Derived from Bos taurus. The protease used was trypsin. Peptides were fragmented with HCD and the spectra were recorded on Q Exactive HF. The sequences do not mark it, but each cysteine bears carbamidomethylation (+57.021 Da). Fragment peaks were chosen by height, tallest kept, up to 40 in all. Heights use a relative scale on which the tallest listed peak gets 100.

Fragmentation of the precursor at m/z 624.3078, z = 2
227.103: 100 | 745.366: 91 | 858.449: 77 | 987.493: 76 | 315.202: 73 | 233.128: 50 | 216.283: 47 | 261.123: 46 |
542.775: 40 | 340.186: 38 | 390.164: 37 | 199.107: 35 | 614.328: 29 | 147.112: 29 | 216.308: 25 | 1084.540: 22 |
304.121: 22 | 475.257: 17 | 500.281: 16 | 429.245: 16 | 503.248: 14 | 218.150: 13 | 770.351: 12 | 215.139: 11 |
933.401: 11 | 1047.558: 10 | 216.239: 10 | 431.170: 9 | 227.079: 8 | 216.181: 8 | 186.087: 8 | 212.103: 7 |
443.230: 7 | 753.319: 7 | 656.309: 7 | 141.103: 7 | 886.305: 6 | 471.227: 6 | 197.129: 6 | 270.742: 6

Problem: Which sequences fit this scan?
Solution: YPEIMNANPAK
Confidence: near certain

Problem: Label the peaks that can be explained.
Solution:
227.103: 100 int. PE | 745.366: 91 y7 | 858.449: 77 y8 | 987.493: 76 y9 | 315.202: 73 y3 | 233.128: 50 a2 | 216.283: 47 ? | 261.123: 46 b2 |
542.775: 40 y10++ | 340.186: 38 int. PEI | 390.164: 37 b3 | 199.107: 35 int. PE-CO | 614.328: 29 y6 | 147.112: 29 y1 | 216.308: 25 ? | 1084.540: 22 y10 |
304.121: 22 ? | 475.257: 17 a4 | 500.281: 16 y5 | 429.245: 16 y4 | 503.248: 14 b4 | 218.150: 13 y2 | 770.351: 12 ? | 215.139: 11 ? |
933.401: 11 b8 | 1047.558: 10 ? | 216.239: 10 ? | 431.170: 9 int. MNAN | 227.079: 8 ? | 216.181: 8 ? | 186.087: 8 int. NA | 212.103: 7 int. NP |
443.230: 7 ? | 753.319: 7 ? | 656.309: 7 int. PEIMNA | 141.103: 7 ? | 886.305: 6 ? | 471.227: 6 int. PEIM | 197.129: 6 ? | 270.742: 6 ?